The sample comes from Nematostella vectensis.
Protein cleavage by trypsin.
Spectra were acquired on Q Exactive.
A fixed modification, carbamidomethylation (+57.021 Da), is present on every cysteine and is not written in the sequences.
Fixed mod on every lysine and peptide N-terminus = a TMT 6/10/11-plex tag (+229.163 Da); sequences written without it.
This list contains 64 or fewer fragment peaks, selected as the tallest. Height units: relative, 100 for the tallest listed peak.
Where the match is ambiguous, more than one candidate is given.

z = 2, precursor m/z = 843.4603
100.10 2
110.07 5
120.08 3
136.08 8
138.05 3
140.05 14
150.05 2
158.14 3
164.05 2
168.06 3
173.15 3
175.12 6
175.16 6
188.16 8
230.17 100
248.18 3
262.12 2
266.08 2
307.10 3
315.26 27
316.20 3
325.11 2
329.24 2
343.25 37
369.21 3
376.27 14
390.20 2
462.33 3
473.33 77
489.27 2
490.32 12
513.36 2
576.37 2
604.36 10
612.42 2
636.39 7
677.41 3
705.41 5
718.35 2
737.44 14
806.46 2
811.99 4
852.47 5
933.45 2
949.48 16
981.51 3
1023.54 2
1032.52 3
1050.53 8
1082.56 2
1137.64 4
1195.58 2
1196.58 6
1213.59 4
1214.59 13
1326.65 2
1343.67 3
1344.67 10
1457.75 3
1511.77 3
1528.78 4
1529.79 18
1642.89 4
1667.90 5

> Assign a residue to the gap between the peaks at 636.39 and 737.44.
A residue mass of 101.05, that of threonine (T), matches the observed gap of 101.05.

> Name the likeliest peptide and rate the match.
IFNTEDTYPK (99%)

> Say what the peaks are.
120.08 F immonium
136.08 Y immonium
230.17 tag ion
262.12 int. FN
315.26 a1
343.25 b1
376.27 y1
462.33 a2
473.33 y2
490.32 b2
576.37 a3
604.36 b3
636.39 y3
677.41 a4
705.41 b4
737.44 y4
852.47 y5
949.48 b6
981.51 y6
1032.52 b7-H2O
1050.53 b7
1082.56 y7
1195.58 b8-H2O
1196.58 y8
1213.59 b8
1343.67 y9

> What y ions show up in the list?
y1, y2, y3, y4, y5, y6, y7, y8 and y9.

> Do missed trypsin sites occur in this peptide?
None were missed.

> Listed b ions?
b1, b2, b3, b4, b6, b7 and b8.